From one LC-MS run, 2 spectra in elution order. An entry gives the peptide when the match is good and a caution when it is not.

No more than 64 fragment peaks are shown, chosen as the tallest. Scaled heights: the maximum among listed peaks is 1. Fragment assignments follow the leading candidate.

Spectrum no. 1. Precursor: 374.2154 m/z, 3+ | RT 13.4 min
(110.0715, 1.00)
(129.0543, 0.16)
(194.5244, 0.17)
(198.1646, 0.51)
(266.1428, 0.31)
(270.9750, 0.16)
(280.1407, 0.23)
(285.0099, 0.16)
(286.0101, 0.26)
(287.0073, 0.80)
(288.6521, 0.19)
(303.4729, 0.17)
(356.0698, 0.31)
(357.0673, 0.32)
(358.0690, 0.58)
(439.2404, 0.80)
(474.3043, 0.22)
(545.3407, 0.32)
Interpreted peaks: y4 = 474.3043; y5 = 545.3407; b4 = 439.2404; b5 2+ = 288.6521; b5-NH3 2+ = 280.1407; imm. H = 110.0715
Possible peptides:
1. RAPNHAVVTR (prob. 75%)
2. something unlisted (prob. 25%)
Observed mass: 1119.624 Da

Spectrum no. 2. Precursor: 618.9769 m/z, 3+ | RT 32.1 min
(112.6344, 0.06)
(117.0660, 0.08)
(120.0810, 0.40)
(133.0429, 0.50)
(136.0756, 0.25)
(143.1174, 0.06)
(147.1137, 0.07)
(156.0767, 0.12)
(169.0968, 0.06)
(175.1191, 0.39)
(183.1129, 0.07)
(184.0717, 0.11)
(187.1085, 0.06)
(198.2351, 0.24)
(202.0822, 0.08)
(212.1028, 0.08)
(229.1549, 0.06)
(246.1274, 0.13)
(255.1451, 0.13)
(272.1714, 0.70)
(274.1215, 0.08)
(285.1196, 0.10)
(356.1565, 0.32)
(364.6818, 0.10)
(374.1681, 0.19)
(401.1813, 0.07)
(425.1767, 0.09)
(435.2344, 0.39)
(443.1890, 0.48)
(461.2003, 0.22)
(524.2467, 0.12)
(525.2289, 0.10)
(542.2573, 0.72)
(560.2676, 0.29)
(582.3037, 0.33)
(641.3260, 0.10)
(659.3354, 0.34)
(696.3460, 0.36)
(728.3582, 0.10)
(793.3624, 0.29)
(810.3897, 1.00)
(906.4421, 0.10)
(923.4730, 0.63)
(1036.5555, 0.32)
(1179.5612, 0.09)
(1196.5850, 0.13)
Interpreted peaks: y1 = 175.1191; y2 = 272.1714; y3 = 435.2344; y4 = 582.3037; y5 = 696.3460; y6 = 810.3897; y7 = 923.4730; y8 = 1036.5555; y9 = 1196.5850; b2 = 202.0822; b4 = 374.1681; b5 = 461.2003; b6 = 560.2676; b7 = 659.3354; y2-NH3 = 255.1451; y6-NH3 = 793.3624; y7-NH3 = 906.4421; y9-NH3 = 1179.5612; b2-H2O = 184.0717; b3-H2O = 285.1196; b4-H2O = 356.1565; b5-H2O = 443.1890; b6-H2O = 542.2573; b7-H2O = 641.3260; a1 = 117.0660; SV-H2O internal = 169.0968; SV internal = 187.1085; C[+57.0215]L-CO internal = 246.1274; C[+57.0215]L internal = 274.1215; imm. F = 120.0810; imm. C(cam) = 133.0429; imm. Y = 136.0756
Possible peptides:
1. [+57.0215]-SGTASVVC[+57.0215]LLNNFYPR (prob. 75%)
2. something unlisted (prob. 25%)
Observed mass: 1853.909 Da

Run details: organism=Homo sapiens. Sample details: material: sputum. Protease for the digest: trypsin. Instrument | Q Exactive HF.